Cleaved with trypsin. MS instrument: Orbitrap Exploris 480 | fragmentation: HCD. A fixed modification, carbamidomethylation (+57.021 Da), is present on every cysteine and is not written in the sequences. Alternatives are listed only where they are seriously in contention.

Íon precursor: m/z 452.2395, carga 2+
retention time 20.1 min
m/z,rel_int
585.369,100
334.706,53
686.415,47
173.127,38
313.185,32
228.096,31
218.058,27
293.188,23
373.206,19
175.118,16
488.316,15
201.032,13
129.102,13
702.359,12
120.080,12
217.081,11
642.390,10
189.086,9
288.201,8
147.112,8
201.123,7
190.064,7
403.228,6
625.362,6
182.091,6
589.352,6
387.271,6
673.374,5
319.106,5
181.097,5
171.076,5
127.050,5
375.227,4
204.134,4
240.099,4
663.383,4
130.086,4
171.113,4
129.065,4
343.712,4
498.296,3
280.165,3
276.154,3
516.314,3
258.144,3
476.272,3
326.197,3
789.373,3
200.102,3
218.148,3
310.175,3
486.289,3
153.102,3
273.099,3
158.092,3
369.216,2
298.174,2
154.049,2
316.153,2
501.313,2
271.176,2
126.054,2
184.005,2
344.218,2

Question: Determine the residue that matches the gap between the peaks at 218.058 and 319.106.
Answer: Difference 101.048, in line with threonine (T) (residue mass 101.048).

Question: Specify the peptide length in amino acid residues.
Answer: 8 residues.

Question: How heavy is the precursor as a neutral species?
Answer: 902.464 Da; that is (m/z − 1.00728) times 2.

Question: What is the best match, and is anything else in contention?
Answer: GCTPTVLR (0.99)

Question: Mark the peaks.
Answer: 585.369 y5; 334.706 y6-H2O^2+; 686.415 y6; 173.127 int(TV-CO); 218.058 b2; 293.188 y5^2+; 175.118 y1; 488.316 y4; 288.201 y2; 201.123 int(TV); 190.064 a2; 387.271 y3; 319.106 b3; 343.712 y6^2+; 280.165 int(PTV-H2O); 158.092 y1-NH3; 298.174 int(PTV); 271.176 y2-NH3

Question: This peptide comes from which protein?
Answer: Mitochondrial 2-oxoglutarate/malate carrier protein (misc-1, P90992), residues 169 to 176.

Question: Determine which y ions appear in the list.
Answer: y1, y2, y3, y4, y5 and y6.

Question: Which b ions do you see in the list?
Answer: b2 and b3.

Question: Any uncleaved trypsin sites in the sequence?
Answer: There are none.